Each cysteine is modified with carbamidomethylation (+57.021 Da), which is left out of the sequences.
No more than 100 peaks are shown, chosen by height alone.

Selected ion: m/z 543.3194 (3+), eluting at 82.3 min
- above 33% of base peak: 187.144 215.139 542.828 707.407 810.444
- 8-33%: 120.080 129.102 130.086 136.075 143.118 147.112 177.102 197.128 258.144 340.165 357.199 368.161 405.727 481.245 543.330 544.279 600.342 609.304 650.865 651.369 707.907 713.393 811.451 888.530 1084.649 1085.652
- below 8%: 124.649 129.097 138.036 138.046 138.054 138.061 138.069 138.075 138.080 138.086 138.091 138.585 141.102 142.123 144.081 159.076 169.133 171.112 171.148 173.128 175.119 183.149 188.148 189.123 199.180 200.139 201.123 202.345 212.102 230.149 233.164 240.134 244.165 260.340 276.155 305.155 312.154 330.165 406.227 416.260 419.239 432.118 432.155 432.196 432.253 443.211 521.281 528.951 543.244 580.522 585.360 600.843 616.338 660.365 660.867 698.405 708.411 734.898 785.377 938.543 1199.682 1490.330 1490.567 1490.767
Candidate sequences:
1. TLLTDPVFRPLVEK: confident, 99%
Formula: C76H126N18O21
Theoretical neutral mass: 1626.9345 Da
Precursor mass error: +1.2 ppm
Assigned peaks:
m/z 187.144: a2
m/z 707.407: y12^2+
m/z 215.139: b2
m/z 129.102: y1-H2O
m/z 707.907: y12^2+ isotope
m/z 120.080: immonium F
m/z 650.865: y11^2+
m/z 147.112: y1
m/z 1084.649: y9
m/z 600.342: y10^2+
m/z 1085.652: y9 isotope
m/z 651.369: y11^2+ isotope
m/z 888.530: y7
m/z 197.128: b2-H2O
m/z 130.086: y1-NH3
m/z 258.144: y2-H2O
m/z 600.843: y10^2+ isotope
m/z 708.411: y12^2+ 2nd isotope
m/z 698.405: y12-H2O^2+
m/z 276.155: y2
m/z 330.165: internal LTD
m/z 585.360: y5
m/z 1199.682: y10
m/z 188.148: a2 isotope
m/z 312.154: internal DPV

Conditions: Organism: Triticum aestivum. Recorded for this sample: material: leaf. The protease here was trypsin. MS used: Orbitrap Fusion.